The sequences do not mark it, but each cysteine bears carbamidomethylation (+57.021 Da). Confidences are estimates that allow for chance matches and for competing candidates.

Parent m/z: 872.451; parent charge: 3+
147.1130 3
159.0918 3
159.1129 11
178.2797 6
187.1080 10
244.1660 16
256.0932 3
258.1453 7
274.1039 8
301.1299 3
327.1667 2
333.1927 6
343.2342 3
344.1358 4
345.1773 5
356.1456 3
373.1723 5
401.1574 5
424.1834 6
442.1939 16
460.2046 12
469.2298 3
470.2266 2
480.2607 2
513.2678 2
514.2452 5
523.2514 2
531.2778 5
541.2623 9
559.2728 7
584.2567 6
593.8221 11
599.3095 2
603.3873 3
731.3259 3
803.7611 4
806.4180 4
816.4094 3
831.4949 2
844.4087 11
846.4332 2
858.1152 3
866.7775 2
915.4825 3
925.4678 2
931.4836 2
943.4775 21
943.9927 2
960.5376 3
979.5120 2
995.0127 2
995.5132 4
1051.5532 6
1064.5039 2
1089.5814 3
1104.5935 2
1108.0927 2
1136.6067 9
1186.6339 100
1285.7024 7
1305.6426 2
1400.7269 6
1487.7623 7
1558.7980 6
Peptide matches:
1. [Carbamyl]-YHGILQASRQILQEEGPTAFWK - fairly confident, 85%
Elemental formula: C119H179N33O34
Bond coverage: 12 of 21
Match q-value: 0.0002
Protein match: Mitochondrial thiamine pyrophosphate carrier (SLC25A19, Q9HC21)
Location: 59-80
Taxon: Homo sapiens
Neutral mass: 2614.331 Da
Identified fragments:
147.1130 → y1
159.0918 → imm W
333.1927 → y2
344.1358 → b2
401.1574 → b3
480.2607 → y3
514.2452 → b4
599.3095 → b10++
803.7611 → y21+++
806.4180 → y7
866.7775 → precursor-NH3+++
925.4678 → b16-NH3++
995.0127 → y17++
995.5132 → y17++ isotope
1051.5532 → y18++
1064.5039 → y9
1108.0927 → y19++
1136.6067 → y20++
1305.6426 → y11
1400.7269 → y12-H2O

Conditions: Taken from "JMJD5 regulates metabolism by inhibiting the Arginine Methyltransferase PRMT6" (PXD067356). Species listed for the study: Homo sapiens and Mus musculus. Protease for the digest: trypsin. Which instrument and fragmentation? Orbitrap Fusion Lumos and HCD.